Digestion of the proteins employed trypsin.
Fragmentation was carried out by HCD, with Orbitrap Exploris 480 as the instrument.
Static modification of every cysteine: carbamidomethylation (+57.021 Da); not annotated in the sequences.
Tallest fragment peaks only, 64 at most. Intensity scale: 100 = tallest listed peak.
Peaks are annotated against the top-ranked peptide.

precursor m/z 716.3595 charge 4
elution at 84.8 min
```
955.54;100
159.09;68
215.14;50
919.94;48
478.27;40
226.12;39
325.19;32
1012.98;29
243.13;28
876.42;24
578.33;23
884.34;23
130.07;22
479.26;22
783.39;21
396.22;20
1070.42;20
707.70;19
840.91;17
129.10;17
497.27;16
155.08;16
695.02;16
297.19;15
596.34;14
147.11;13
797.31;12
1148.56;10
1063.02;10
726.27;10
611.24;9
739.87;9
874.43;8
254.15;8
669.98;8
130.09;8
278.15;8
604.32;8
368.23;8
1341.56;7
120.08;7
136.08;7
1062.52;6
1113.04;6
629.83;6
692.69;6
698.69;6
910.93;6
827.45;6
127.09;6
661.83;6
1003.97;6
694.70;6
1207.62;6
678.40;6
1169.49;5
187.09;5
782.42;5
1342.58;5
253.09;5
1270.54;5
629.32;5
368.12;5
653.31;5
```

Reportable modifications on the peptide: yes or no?
Nope.

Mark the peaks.
internal-PG-CO (127.09) | y1-H2O (129.10) | y1-NH3 (130.09) | y1 (147.11) | internal-PG (155.08) | imm W (159.09) | a2 (215.14) | internal-PGA (226.12) | b2 (243.13) | internal-DH (253.09) | y2 (278.15) | internal-PGAV (325.19) | internal-DHD (368.12) | internal-PGAVA (396.22) | y8++ (478.27) | internal-PGAVAT (497.27) | y10++ (604.32) | y11++ (661.83) | internal-PPRDIV (678.40) | y13++ (739.87) | y14++ (783.39) | y15++ (840.91) | y16++ (876.42) | y17-H2O++ (910.93) | y17++ (919.94) | y8 (955.54) | y18-H2O++ (1003.97) | y18++ (1012.98) | y19++ (1062.52) | y19++ iso1 (1063.02) | y20++ (1113.04) | y21++ (1148.56) | y10 (1207.62)

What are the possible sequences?
LEPGAVATVWSADSGVDHDPPRDIVMK 99%